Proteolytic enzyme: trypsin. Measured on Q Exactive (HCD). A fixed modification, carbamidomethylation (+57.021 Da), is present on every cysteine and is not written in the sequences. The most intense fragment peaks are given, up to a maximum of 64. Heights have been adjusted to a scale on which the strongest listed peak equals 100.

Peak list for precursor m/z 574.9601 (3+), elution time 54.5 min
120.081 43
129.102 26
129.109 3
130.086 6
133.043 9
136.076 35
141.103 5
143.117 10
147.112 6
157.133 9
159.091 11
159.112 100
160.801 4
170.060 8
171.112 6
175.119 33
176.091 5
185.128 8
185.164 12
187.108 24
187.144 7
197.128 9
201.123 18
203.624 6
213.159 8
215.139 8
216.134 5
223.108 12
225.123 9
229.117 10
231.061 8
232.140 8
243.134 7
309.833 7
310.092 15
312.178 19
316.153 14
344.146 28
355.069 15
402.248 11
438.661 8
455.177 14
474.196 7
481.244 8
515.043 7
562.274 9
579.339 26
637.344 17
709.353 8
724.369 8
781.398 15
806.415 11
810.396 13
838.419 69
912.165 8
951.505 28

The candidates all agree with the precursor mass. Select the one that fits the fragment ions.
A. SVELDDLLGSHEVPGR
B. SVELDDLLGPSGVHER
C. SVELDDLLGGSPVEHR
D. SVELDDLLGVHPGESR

C - SVELDDLLGGSPVEHR.

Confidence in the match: 99%
Labelled peaks:
mz,ion
159.112,a2
175.119,y1
187.108,b2
312.178,y2
316.153,b3
344.146,internal-LDD
637.344,y5
724.369,y6
781.398,y7
838.419,y8
951.505,y9